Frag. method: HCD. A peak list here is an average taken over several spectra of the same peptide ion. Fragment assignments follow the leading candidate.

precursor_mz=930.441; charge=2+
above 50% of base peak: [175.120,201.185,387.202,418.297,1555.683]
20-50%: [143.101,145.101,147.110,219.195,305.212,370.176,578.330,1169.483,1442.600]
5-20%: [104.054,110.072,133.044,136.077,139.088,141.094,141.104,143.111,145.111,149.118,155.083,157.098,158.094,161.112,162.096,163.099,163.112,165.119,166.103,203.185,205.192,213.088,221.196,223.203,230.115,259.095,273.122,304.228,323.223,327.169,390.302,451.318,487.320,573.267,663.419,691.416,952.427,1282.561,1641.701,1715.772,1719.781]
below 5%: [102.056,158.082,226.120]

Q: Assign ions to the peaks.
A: 102.056 (immonium E); 104.054 (immonium M); 133.044 (immonium C(cam)); 158.094 (y1-17); 175.120 (y1); 213.088 (internal-PD); 273.122 (y2-17); 305.212 (cleaved tag); 370.176 (y3-17); 387.202 (y3); 390.302 (a1); 418.297 (b1); 573.267 (y5); 578.330 (b2); 663.419 (a3); 691.416 (b3); 952.427 (y8); 1169.483 (y10); 1282.561 (y11); 1442.600 (y12)

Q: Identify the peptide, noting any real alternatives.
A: [iTRAQ8plex]-LC[Carbamidomethyl]LGC[Carbamidomethyl]MTFGEPDR [0.99]

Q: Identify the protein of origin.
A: 1-deoxyxylulose-5-phosphate synthase YajO (yajO, P77735), residues 16 to 28.